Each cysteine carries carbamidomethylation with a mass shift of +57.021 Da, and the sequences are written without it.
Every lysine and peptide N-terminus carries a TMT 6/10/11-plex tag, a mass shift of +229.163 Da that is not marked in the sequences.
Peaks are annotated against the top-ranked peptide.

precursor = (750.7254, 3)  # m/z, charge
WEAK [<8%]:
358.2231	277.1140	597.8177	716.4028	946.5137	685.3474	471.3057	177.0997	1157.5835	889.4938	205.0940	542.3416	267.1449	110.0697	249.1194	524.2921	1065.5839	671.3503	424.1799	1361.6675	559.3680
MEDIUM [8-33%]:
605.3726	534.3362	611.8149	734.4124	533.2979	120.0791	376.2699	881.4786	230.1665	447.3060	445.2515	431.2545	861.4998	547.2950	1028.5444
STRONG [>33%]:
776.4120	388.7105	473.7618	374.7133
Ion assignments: y(1) (376.2699), y(2) (447.3060), y(3) (534.3362), y(4) (605.3726), y(5) (734.4124), y(6) (881.4786), y(7) (1028.5444), y(8) (1157.5835), y(10) (1361.6675), b(1) (358.2231), b(2) (471.3057), b(3) (542.3416), b(5) (776.4120), b(5)(2+) (388.7105), b(6) (889.4938), b(6)(2+) (445.2515), b(7) (946.5137), b(7)(2+) (473.7618), b(8)(2+) (547.2950), b(9)(2+) (611.8149), b(10)(2+) (685.3474), y(5)-18 (716.4028), a(6) (861.4998), internal-GF-28 (177.0997), internal-GF (205.0940), internal-FE-28 (249.1194), internal-FE (277.1140), internal-FEF (424.1799), imm H (110.0697), imm F (120.0791), whole tag (230.1665)
Peptide matches:
* QLAD(-18.01)HLGFEFFEASAK (confidence 90%)
Modified residues: dehydration on D4; Elemental formula: C100[13C]8H158N22[15N]2O28; Calculated monoisotopic mass: 2249.1886 Da; Mass error: -15.2 ppm; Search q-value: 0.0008; Protein match: Ras-related protein Rab-3A (Rab3a, P63011); Protein positions: 152-167; Observed mass: 2249.154 Da

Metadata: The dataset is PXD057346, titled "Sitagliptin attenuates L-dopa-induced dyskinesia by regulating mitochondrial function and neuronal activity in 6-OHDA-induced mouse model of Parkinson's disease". Sample source (organism): Mus musculus. Conditions of this sample: run type: fraction series; material: striatum; mixed conditions: vehicle + L-dopa and sitagliptin + L-dopa; fraction: fraction 07. The peptides result from digestion with trypsin. Which instrument and fragmentation? Orbitrap Exploris 240 and HCD.